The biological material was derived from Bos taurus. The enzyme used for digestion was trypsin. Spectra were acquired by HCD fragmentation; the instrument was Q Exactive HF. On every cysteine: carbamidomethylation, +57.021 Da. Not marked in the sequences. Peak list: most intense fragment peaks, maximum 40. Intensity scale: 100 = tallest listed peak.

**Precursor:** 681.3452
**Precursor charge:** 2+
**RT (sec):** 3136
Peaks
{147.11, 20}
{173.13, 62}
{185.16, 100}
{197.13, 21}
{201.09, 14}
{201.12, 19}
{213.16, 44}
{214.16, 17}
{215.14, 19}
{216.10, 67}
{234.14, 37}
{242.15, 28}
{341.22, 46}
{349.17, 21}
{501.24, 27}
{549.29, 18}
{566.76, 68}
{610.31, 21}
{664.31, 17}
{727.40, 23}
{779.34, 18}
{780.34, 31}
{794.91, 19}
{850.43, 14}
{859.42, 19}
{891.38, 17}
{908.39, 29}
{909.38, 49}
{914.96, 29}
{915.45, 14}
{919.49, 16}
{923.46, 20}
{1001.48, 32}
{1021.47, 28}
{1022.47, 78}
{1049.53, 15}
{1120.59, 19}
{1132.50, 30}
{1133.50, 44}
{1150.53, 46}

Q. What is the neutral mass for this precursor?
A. Taking the proton mass 1.00728 off the m/z and then multiplying by 2 gives 1360.676 Da.

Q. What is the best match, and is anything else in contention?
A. VIQLEDDSLDSK
Match confidence: confident

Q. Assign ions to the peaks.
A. 185.16: a2; 341.22: b3; 213.16: b2; 234.14: y2; 1132.50: y10-NH3; 908.39: y8; 1021.47: y9; 349.17: y3; 147.11: y1; 549.29: y5; 779.34: y7; 664.31: y6

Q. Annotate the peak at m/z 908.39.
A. It is y8 at m/z 908.39: the last 8 residues (EDDSLDSK), charge 1+.

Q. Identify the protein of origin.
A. WD repeat-containing protein 44 (WDR44, Q9XSC3), residues 74 to 85.

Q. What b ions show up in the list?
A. b2 and b3.

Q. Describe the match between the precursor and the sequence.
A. The theoretical m/z is 681.3434, which gives an error of +2.7 ppm.